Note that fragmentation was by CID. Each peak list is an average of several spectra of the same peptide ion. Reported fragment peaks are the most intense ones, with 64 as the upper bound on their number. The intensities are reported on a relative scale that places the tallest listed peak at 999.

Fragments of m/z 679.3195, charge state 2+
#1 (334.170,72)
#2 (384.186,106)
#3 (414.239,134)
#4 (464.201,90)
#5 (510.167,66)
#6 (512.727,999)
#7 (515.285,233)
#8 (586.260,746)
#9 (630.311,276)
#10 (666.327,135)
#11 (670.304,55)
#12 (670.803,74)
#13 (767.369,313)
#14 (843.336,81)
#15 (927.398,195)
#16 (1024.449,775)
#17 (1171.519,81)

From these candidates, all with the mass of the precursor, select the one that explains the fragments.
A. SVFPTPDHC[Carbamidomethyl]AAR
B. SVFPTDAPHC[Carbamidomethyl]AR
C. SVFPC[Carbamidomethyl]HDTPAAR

Which one? C, SVFPC[Carbamidomethyl]HDTPAAR.

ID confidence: confident
Assigned peaks:
* 334.170 = b3
* 384.186 = y7^2
* 414.239 = y4
* 464.201 = y8^2
* 510.167 = int(PC[Carbamidomethyl]HD)
* 512.727 = y9^2
* 515.285 = y5
* 586.260 = y10^2
* 630.311 = y6
* 670.304 = precursor-H2O^2
* 670.803 = precursor-NH3^2
* 767.369 = y7
* 843.336 = b7
* 927.398 = y8
* 1024.449 = y9
* 1171.519 = y10